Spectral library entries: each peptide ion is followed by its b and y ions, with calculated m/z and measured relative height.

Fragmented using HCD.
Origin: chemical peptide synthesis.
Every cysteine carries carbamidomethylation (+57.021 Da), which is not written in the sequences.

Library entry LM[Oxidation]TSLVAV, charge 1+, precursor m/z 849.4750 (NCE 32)
261.127   999 [b2]
449.206   703 [b4]
362.174   641 [b3]
562.291   358 [b5]
661.359   185 [b6]
288.192   62 [y3]
189.123   49 [y2]

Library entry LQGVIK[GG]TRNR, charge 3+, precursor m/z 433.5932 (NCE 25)
529.315   999 [y8 2+]
593.344   260 [y9 2+]
242.150   80 [b2]
451.270   60 [y6 2+]
500.804   30 [y7 2+]
299.171   10 [b3]

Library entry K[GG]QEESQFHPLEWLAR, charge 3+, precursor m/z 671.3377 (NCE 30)
884.499   999 [y7]
821.405   699 [y13 2+]
442.753   220 [y7 2+]
564.757   180 [b8 2+]
692.362   160 [y11 2+]
756.883   150 [y12 2+]
991.448   150 [b7]
674.362   130 [y5]
371.204   120 [b2]
511.283   120 [y8 2+]
545.319   100 [y4]
1021.558   100 [y8]
175.119   90 [y1]
787.446   70 [y6]
500.246   60 [b3]
844.380   50 [b6]
1128.507   50 [b8]
629.289   40 [b4]
584.817   30 [y9 2+]
734.347   30 [b11 2+]
1168.626   30 [y9]
246.156   20 [y2]
919.447   20 [b14 2+]

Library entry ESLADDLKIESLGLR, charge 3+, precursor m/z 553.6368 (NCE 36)
787.467   999 [y7]
674.383   669 [y6]
545.341   400 [y5]
915.562   320 [y8]
458.285   240 [y8 2+]
665.372   230 [y12 2+]
345.224   200 [y3]
175.119   130 [y1]
629.854   130 [y11 2+]
514.827   100 [y9 2+]
217.082   90 [b2]
572.340   50 [y10 2+]
721.914   50 [y13 2+]
1028.646   50 [y9]
330.166   30 [b3]
288.203   20 [y2]
765.430   20 [y14 2+]
872.436   20 [b8]
1143.673   20 [y10]
1258.700   20 [y11]
686.354   10 [b13 2+]

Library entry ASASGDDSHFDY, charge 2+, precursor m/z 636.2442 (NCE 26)
1042.375   999 [y9]
955.343   779 [y8]
1113.412   500 [y10]
159.076   490 [b2]
182.081   480 [y1]
521.691   190 [y9 2+]
898.321   180 [y7]
557.210   160 [y10 2+]
317.146   150 [b4]
783.294   130 [y6]
668.267   110 [y5]
1200.444   100 [y11]
581.235   90 [y4]
600.726   90 [y11 2+]
297.108   60 [y2]
230.114   40 [b3]
828.312   40 [b9]
374.167   30 [b5]

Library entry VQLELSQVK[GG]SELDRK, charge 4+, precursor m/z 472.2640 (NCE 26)
708.894   999 [y11 2+]
544.807   959 [y8 2+]
652.352   929 [y10 2+]
495.272   649 [y7 2+]
228.134   569 [b2]
608.836   500 [y9 2+]
553.641   450 [y13 3+]
773.415   380 [y12 2+]
470.261   330 [b4]
583.345   250 [b5]
747.400   220 [y6]
341.218   180 [b3]
303.214   140 [y2]
418.241   120 [y3]
531.325   120 [y4]
435.237   100 [y10 3+]
596.327   90 [y14 3+]
147.113   80 [y1]
363.540   80 [y8 3+]
472.932   80 [y11 3+]
670.377   80 [b6]
374.203   70 [y6 2+]
989.537   70 [y7]
406.226   60 [y9 3+]
570.325   60 [b9 2+]
660.367   60 [y5]
798.436   60 [b7]
829.957   60 [y13 2+]
266.166   50 [y4 2+]
152.111   40 [y2 2+]

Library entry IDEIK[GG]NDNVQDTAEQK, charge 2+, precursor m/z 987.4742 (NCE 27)
1261.566   999 [y11]
358.161   709 [b3]
752.355   490 [y12 2+]
819.384   470 [y7]
1147.523   390 [y10]
713.383   370 [b5]
1503.703   370 [y12]
691.326   360 [y6]
576.299   340 [y5]
1032.496   340 [y9]
930.932   270 [y15 2+]
808.897   260 [y13 2+]
475.251   230 [y4]
275.171   220 [y2]
918.453   210 [y8]
873.419   200 [y14 2+]
229.118   170 [b2]
471.245   170 [b4]
1155.564   170 [b9]
404.214   160 [y3]
942.453   130 [b7]
827.426   90 [b6]
147.113   80 [y1]
1283.623   70 [b10]
1398.650   70 [b11]
1056.496   60 [b8]
1699.777   60 [b14]
1570.734   50 [b13]
1499.697   40 [b12]
850.392   30 [b14 2+]
914.421   30 [b15 2+]
1616.787   30 [y13]

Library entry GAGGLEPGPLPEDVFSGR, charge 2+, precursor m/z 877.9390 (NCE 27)
1270.643   999 [y12]
635.825   659 [y12 2+]
906.432   300 [y8]
485.235   140 [b6]
1116.568   100 [y10]
356.193   70 [b5]
1173.590   70 [y11]
700.346   60 [y13 2+]
849.446   60 [b10]
1399.685   60 [y13]
466.241   40 [y4]
565.309   40 [y5]
243.109   30 [b4]
558.788   30 [y10 2+]
639.310   30 [b8]
680.336   30 [y6]
319.172   20 [y3]
582.288   20 [b7]
587.299   20 [y11 2+]
232.140   10 [y2]
813.910   10 [y16 2+]

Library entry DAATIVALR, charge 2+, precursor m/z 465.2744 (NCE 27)
458.309   999 [y4]
672.440   919 [y6]
187.071   779 [b2]
571.393   729 [y5]
743.477   549 [y7]
258.108   320 [b3]
359.240   280 [y3]
359.156   210 [b4]
175.119   70 [y1]
288.203   60 [y2]
286.200   40 [y5 2+]
472.240   30 [b5]
336.724   20 [y6 2+]
372.242   10 [y7 2+]

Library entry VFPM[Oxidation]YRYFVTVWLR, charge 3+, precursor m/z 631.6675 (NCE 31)
823.929   999 [y12 2+]
674.398   150 [y5]
247.144   120 [b2]
474.282   110 [y3]
701.885   100 [y10 2+]
775.403   100 [y11 2+]
175.119   60 [y1]
573.351   60 [y4]
487.234   50 [b7 2+]
773.467   40 [y6]
897.463   40 [y13 2+]
973.460   30 [b7]
288.203   10 [y2]
405.702   10 [b6 2+]

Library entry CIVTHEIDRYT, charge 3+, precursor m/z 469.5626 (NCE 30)
467.225   999 [y7 2+]
567.283   659 [y9 2+]
517.749   571 [y8 2+]
796.384   428 [y6]
667.341   340 [y5]
554.257   209 [y4]
623.825   176 [y10 2+]
120.066   143 [y1]
274.122   143 [b2]
439.230   110 [y3]
933.442   99 [y7]
306.152   55 [b5 2+]
1034.490   44 [y8]
370.673   33 [b6 2+]
373.190   22 [b3]
474.238   22 [b4]
611.297   22 [b5]
740.340   11 [b6]

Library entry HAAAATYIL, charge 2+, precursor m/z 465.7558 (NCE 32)
523.262   999 [b6]
686.326   916 [b7]
132.102   888 [y1]
422.215   416 [b5]
209.103   333 [b2]
245.186   305 [y2]
351.178   305 [b4]
799.410   208 [b8]
280.140   166 [b3]
262.135   111 [b6 2+]

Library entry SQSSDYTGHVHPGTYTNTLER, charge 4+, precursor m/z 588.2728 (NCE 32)
216.098   999 [b2]
576.288   826 [y10 2+]
632.336   519 [y5]
733.384   500 [y6]
841.916   480 [y15 2+]
1151.569   442 [y10]
791.392   423 [y14 2+]
518.293   384 [y4]
712.331   384 [y19 3+]
417.246   288 [y3]
923.448   288 [y16 2+]
175.119   250 [y1]
896.447   250 [y7]
980.961   250 [y17 2+]
1054.516   230 [y9]
304.162   211 [y2]
644.818   154 [y11 2+]
997.495   154 [y8]
654.310   96 [y17 3+]
683.320   96 [y18 3+]
762.881   96 [y13 2+]
1288.628   96 [y11]
303.130   77 [b3]
615.967   77 [y16 3+]
259.650   58 [y4 2+]
600.257   58 [b11 2+]
694.352   58 [y12 2+]
727.818   58 [b14 2+]
916.895   58 [b17 2+]
499.251   38 [y8 2+]
561.613   38 [y15 3+]

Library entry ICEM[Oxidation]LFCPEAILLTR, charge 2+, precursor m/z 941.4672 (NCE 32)
1072.582   999 [y9]
912.551   969 [y8]
1219.650   929 [y10]
1332.734   370 [y11]
550.200   280 [b4]
403.165   180 [b3]
274.122   170 [b2]
686.456   170 [y6]
502.335   160 [y4]
389.251   100 [y3]
276.167   90 [y2]
615.419   70 [y5]
175.119   60 [y1]
1479.770   60 [y12]
1608.812   60 [y13]
663.284   30 [b5]
810.352   30 [b6]
815.499   30 [y7]
536.795   20 [y9 2+]